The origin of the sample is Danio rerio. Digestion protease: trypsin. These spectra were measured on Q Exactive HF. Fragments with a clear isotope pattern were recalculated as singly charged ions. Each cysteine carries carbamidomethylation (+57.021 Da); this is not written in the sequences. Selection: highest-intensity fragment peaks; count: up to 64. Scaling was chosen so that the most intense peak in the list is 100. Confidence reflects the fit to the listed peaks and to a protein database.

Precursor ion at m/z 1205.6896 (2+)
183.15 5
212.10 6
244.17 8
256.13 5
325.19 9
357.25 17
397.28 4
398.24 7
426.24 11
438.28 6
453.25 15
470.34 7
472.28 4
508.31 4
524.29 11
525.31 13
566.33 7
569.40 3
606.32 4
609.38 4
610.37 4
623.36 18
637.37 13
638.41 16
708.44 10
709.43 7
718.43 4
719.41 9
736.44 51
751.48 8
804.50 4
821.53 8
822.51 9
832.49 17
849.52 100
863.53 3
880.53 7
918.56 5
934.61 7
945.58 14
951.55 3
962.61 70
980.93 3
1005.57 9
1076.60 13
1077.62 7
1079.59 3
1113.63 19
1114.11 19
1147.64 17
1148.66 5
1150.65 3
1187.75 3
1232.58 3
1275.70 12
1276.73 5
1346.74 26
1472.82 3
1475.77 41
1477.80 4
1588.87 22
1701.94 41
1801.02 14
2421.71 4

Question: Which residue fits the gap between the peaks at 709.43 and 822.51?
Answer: The gap equals 113.08 and corresponds to leucine or isoleucine (L/I), which has a residue mass of 113.08.

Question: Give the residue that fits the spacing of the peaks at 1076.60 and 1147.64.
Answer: Observed difference: 71.04. Matching residue: alanine (A). Residue mass: 71.04.

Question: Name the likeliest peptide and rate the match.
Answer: {"IAPGTGLVLLEAQAASGYIIDPIK": 0.90}

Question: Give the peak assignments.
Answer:
* 357.25 = y(3)
* 472.28 = y(4)
* 1005.57 = y(9)
* 1076.60 = y(10)
* 1147.64 = y(11)
* 1275.70 = y(12)
* 1346.74 = y(13)
* 1475.77 = y(14)
* 1588.87 = y(15)
* 1701.94 = y(16)
* 1801.02 = y(17)
* 1113.63 = y(22)^2
* 709.43 = b(8)
* 822.51 = b(9)
* 804.50 = b(9)-H2O
* 256.13 = int(PGT)
* 426.24 = int(PGTGL)

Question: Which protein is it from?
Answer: Plectin isoform X1 (plecb, A0A8M9PDC8), residues 4110 to 4133.